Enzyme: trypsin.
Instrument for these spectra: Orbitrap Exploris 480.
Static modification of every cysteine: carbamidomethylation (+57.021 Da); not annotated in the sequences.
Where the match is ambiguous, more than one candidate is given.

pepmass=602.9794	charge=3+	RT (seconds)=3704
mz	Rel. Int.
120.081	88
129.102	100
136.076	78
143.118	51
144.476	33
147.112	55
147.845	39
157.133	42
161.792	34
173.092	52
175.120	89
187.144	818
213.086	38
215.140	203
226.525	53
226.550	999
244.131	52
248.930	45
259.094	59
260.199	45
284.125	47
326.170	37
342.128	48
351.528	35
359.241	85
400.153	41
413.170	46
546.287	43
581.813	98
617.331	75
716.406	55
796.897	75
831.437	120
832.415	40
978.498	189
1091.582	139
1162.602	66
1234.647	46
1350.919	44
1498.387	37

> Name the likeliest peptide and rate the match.
TLEETAALFDNKDLAR
Posterior probability: 99%

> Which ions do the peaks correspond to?
immonium F at 120.081 | internal TA at 173.092 | y1 at 175.120 | a2 at 187.144 | b2 at 215.140 | internal KD at 244.131 | internal EE at 259.094 | b3-18 at 326.170 | y3 at 359.241 | y9^2 at 546.287 | y10^2 at 581.813 | y11^2 at 617.331 | y6 at 716.406 | y14^2 at 796.897 | y7 at 831.437 | y8 at 978.498 | y9 at 1091.582 | y10 at 1162.602

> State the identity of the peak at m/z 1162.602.
The identity of the m/z 1162.602 peak is y10: the last 10 residues (ALFDNKDLAR), charge 1+.

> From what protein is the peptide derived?
Major facilitator superfamily (MFS) profile domain-containing protein (FOMPIDRAFT_1129566, S8F5F9, Fomitopsis schrenkii), residues 478 to 493.

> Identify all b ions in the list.
b2.

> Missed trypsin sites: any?
The number of missed sites is 1: after K12.